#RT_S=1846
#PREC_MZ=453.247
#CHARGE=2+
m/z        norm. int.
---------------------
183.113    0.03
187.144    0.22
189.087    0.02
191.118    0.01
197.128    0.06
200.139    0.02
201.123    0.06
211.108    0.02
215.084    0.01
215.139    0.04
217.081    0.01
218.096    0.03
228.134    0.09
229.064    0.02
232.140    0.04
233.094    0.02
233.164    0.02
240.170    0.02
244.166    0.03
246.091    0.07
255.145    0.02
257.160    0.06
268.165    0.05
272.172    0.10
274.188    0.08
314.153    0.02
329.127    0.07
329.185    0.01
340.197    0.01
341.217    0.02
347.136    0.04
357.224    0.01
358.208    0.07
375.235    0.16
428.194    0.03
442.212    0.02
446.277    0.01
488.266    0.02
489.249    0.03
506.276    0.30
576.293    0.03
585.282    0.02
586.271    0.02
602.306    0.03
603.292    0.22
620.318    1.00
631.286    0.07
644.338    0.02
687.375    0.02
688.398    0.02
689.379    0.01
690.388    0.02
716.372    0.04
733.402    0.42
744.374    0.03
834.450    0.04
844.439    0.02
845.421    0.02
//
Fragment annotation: 232.14 y2, 687.38 y6, 191.12 a2
Candidates, best first:
#1 FAQIVDGR: 0.55
Neutral mass: 904.479 Da

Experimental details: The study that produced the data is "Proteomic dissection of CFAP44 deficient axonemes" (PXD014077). Material from Leishmania mexicana MHOM/GT/2001/U1103 was analysed. Protein cleavage by trypsin. Mass spectrometer Q Exactive, fragmentation HCD.